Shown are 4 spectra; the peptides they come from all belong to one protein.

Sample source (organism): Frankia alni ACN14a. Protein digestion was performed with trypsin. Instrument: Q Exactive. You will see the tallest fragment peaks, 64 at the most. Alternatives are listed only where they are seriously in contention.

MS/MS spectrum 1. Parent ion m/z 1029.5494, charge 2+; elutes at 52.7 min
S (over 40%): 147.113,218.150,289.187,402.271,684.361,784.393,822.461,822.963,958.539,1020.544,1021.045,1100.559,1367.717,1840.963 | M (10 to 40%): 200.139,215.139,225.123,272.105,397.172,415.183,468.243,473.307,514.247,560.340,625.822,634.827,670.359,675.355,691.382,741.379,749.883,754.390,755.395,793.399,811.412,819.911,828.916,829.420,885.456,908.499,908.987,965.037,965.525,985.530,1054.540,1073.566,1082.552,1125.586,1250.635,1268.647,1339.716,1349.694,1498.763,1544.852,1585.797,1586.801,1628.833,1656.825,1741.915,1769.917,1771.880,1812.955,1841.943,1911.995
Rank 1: ELGDVTTLRDPAVMSALAAK
Posterior probability: 99%
Next best: none close
Matched peaks: 289.19 y3, 1021.05 p-NH3^2, 1100.56 b10, 218.15 y2, 1020.54 p-H2O^2, 822.96 y16^2 M+1, 958.54 y10, 822.46 y16^2, 1367.72 b13, 402.27 y4, 147.11 y1, 784.39 b15-H2O^2, 684.36 b13^2, 1840.96 b18, 1656.83 b16, 1769.92 b17, 819.91 b16-H2O^2, 560.34 y6, 634.83 b12^2, 793.40 b15^2, 1498.76 b14, 691.38 y7, 1268.65 b12, 473.31 y5, 829.42 b16^2 M+1, 1912.00 b19, 985.53 b9, 1741.92 y17-NH3, 215.14 a2, 397.17 b4-H2O, 675.36 b13-H2O^2, 749.88 b14^2, 514.25 b5, 200.14 y2-H2O, 828.92 b16^2, 1250.64 b12-H2O, 1812.96 a18, 1628.83 a16, 811.41 b8-H2O, 1349.69 b13-H2O, 1073.57 y11, 965.04 y19^2, 1339.72 a13, 1082.55 b10-H2O, 1586.80 b15 M+1, 625.82 b12-H2O^2, 1585.80 b15, 415.18 b4, 1544.85 y15, 885.46 b17^2, 225.12 b2-H2O

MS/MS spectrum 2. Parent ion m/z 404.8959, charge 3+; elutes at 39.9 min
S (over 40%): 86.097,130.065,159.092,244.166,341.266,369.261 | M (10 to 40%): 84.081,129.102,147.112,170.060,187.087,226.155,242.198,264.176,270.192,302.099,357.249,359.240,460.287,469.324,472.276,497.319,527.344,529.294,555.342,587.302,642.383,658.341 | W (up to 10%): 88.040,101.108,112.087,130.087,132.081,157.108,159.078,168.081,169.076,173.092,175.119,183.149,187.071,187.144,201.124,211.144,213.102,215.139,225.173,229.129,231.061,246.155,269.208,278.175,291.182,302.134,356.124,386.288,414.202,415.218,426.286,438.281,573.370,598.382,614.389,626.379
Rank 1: RIVWADDLPK
Posterior probability: 99%
Next best: none close
Matched peaks: 244.17 y2, 159.09 immonium W, 369.26 b3, 341.27 a3, 86.10 immonium L/I, 270.19 b2, 555.34 b4, 587.30 y5, 129.10 y1-H2O, 658.34 y6, 84.08 immonium K-NH3, 226.16 y2-H2O, 242.20 a2, 527.34 a4, 302.10 internal ADD, 472.28 y4, 147.11 y1, 357.25 y3, 278.18 b4^2, 598.38 a5, 626.38 b5, 112.09 immonium R-NH3, 183.15 internal LP-CO, 231.06 internal DD, 130.09 y1-NH3, 211.14 internal LP, 88.04 immonium D, 187.07 internal AD, 159.08 internal AD-CO, 414.20 y7-NH3^2, 101.11 immonium K
Likely co-fragmented peptide: KVTAELLTLAR [z=3] - 175.12 y1, 246.16 y2, 359.24 y3, 460.29 y4, 529.29 b5, 573.37 y5, 642.38 b6

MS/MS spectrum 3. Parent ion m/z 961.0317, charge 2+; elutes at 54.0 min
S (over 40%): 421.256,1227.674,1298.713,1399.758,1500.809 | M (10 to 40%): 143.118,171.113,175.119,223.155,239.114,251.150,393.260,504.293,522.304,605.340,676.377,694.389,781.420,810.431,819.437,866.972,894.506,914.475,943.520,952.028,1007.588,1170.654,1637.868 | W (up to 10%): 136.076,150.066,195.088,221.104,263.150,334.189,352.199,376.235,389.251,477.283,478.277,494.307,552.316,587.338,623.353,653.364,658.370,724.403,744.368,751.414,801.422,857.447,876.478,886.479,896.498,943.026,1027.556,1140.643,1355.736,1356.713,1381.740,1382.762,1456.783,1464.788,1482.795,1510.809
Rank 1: GILHTTAGYLLGATYTLR
Posterior probability: 99%
Next best: none close
Matched peaks: 1500.81 y14, 1399.76 y13, 1227.67 y11, 1298.71 y12, 421.26 b4, 781.42 y7, 810.43 y15-H2O^2, 393.26 a4, 894.51 y8, 1007.59 y9, 952.03 p-H2O^2, 522.30 b5, 251.15 internal LH, 819.44 y15^2, 239.11 internal HT, 1170.65 y10, 175.12 y1, 1637.87 y15, 676.38 b7-H2O, 223.16 internal LH-CO, 605.34 b6-H2O, 914.48 b9, 171.11 b2, 694.39 b7, 143.12 a2, 866.97 y16-H2O^2, 494.31 a5, 1027.56 b10, 1482.80 y14-H2O, 352.20 internal LHT, 623.35 b6, 724.40 y6, 653.36 y5, 221.10 internal HT-H2O, 751.41 b8, 1140.64 b11, 1381.74 y13-H2O, 389.25 y3, 552.32 y4, 334.19 internal LHT-H2O, 886.48 a9, 136.08 immonium Y

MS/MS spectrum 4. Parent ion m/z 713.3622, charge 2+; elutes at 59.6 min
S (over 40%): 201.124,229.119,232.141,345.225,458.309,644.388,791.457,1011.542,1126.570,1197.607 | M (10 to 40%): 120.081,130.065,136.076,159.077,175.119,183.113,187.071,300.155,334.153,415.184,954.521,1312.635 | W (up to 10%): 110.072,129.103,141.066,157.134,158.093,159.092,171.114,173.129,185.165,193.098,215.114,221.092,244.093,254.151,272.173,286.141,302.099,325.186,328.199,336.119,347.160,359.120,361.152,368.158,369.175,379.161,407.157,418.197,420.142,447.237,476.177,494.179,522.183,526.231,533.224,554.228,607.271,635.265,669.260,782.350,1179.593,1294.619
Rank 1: LDADGYFWIIGR
Posterior probability: 99%
Next best: none close
Matched peaks: 791.46 y6, 229.12 b2, 1011.54 y8, 644.39 y5, 232.14 y2, 201.12 a2, 345.23 y3, 1126.57 y9, 1197.61 y10, 458.31 y4, 954.52 y7, 175.12 y1, 1312.64 y11, 136.08 immonium Y, 187.07 internal DA, 120.08 immonium F, 300.16 b3, 159.08 internal DA-CO, 415.18 b4, 334.15 internal FW, 336.12 internal DGY, 302.10 internal DAD, 244.09 internal ADG, 359.12 internal DADG, 159.09 immonium W, 221.09 internal GY, 368.16 internal GYF, 328.20 y3-NH3, 607.27 a6, 193.10 internal GY-CO, 447.24 internal FWI, 158.09 y1-NH3, 215.11 y2-NH3, 407.16 internal ADGY, 1179.59 y10-H2O, 1294.62 y11-H2O, 171.11 internal IG, 635.27 b6

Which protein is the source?
Acetate--CoA ligase (acs, Q0RDF8).

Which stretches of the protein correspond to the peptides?
GILHTTAGYLLGATYTLR (314-331), LDADGYFWIIGR (546-557), RIVWADDLPK (637-646), ELGDVTTLRDPAVMSALAAK (665-684).

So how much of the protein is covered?
Coverage 9% (60/692 residues).